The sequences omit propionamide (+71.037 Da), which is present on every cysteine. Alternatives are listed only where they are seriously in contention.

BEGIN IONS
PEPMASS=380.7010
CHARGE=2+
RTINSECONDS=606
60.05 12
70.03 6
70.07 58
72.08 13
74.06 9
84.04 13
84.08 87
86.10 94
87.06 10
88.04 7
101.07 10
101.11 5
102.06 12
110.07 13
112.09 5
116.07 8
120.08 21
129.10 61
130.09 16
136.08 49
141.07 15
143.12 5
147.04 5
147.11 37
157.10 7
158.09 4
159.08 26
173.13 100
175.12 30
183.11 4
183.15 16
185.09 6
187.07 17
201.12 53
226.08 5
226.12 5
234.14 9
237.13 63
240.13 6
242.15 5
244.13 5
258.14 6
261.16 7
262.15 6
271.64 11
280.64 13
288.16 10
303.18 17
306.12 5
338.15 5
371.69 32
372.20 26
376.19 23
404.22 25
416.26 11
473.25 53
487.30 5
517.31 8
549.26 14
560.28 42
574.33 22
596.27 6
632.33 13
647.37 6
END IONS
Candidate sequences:
#1 SLSPGSGR	fairly confident, 85%
Modifications: none
Error: -0.1 ppm
Intensity explained: 45%
Bond coverage: 4 of 7
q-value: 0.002
Protein: Ubiquitin conjugation factor E4 (UBE4B, A6QNS2)
Protein positions: 636-643
Measured neutral mass: 759.387 Da
Assignments: a1 60.05; P immonium 70.07; L/I immonium 86.10; R-NH3 immonium 112.09; int(SP-CO) 157.10; y1-NH3 158.09; a2 173.13; y1 175.12; b2-H2O 183.11; int(SP) 185.09; b2 201.12; y5 2+ 237.13; y6-H2O 2+ 271.64; y6 2+ 280.64; b3 288.16; y4 376.19; y5 473.25; y6 560.28

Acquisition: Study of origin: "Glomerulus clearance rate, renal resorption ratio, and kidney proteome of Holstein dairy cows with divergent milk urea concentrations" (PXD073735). Source organism: Bos taurus. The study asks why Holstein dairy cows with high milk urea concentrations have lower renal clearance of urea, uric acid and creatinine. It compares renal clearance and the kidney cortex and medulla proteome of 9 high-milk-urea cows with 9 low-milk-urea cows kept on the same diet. Sample conditions: strain: German Holstein; material: kidney cortex and medulla; medium: total mixed ration, 15% crude protein. The digest was prepared with trypsin. Instrument = Q Exactive HF.